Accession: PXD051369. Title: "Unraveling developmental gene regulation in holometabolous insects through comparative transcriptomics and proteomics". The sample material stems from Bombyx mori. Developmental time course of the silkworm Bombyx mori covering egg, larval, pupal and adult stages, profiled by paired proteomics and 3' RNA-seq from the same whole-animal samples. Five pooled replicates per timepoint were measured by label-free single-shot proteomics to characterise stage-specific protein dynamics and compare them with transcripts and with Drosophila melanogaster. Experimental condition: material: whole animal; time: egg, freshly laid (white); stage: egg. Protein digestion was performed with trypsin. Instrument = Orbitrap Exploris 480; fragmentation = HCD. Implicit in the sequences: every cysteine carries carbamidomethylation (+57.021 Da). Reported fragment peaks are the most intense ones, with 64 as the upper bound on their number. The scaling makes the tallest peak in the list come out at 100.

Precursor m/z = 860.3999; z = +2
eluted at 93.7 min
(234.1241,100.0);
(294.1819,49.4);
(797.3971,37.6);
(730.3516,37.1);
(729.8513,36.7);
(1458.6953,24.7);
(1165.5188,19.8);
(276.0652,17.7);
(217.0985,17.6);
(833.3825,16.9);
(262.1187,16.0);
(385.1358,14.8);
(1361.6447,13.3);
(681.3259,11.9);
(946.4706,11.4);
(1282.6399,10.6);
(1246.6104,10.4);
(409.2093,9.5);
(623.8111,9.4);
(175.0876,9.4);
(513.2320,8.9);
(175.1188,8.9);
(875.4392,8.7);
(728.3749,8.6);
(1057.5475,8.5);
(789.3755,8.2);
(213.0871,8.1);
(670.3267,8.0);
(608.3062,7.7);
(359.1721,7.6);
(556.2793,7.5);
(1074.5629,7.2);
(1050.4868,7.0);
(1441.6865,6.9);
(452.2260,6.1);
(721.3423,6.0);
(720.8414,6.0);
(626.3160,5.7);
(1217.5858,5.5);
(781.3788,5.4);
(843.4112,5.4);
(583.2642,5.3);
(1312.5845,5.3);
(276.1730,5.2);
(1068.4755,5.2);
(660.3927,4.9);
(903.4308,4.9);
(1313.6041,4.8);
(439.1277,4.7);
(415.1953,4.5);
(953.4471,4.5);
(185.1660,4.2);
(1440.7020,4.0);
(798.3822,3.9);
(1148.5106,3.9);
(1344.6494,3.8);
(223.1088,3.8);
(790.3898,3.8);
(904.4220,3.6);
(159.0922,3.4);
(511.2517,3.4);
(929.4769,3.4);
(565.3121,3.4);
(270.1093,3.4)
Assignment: NFPDGDKLYNFDFK 0.90
Molecular formula: C81H110N18O24
Error: -5.1 ppm
Observed mass: 1718.785 Da
Explained peaks: 213.09 -> internal PD; 234.12 -> a_2; 262.12 -> b_2; 270.11 -> internal PDG; 276.17 -> y_2-H2O; 294.18 -> y_2; 359.17 -> b_3; 385.14 -> internal PDGD; 409.21 -> y_3; 513.23 -> internal PDGDK; 556.28 -> y_4; 623.81 -> y_10^2+; 626.32 -> internal PDGDKL; 670.33 -> y_5; 681.33 -> y_11^2+; 720.84 -> y_12-H2O^2+; 721.34 -> y_12-NH3^2+; 729.85 -> y_12^2+; 730.35 -> y_12^2+ isotope; 833.38 -> y_6; 946.47 -> y_7; 1050.49 -> b_9; 1057.55 -> y_8-NH3; 1074.56 -> y_8; 1246.61 -> y_10; 1361.64 -> y_11; 1440.70 -> y_12-H2O; 1441.69 -> y_12-NH3; 1458.70 -> y_12